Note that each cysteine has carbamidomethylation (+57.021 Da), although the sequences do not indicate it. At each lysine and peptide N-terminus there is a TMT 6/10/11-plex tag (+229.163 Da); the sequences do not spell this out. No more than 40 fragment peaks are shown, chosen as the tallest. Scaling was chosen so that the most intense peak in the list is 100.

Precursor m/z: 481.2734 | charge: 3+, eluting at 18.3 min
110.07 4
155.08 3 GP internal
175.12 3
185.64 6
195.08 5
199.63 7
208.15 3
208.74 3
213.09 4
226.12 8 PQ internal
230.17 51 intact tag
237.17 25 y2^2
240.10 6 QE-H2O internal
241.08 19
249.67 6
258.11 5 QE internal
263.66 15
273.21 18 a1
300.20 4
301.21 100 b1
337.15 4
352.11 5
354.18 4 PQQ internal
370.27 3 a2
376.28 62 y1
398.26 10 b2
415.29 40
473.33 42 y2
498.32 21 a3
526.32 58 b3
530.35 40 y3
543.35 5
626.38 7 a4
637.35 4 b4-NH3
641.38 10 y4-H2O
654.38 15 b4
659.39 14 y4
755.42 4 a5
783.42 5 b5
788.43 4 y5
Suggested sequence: APQQEEGPK
Posterior probability: 99%
Mods: only the fixed ones
Formula: C57[13C]8H106N14[15N]2O20
Share of listed intensity explained: 80%
Backbone bonds with an ion: 8 of 8
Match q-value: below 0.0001
From protein: General transcription factor IIF subunit 1 (GTF2F1, P35269)
Measured neutral mass: 1440.798 Da
Order not fixed by the main ion series: none

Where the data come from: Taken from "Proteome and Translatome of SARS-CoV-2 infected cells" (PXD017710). The sample was sourced from Homo sapiens. Conditions of this sample: run type: fraction series; material: cells; fraction: 2. Digestion protease: trypsin. Instrument = Q Exactive HF; fragmentation = HCD.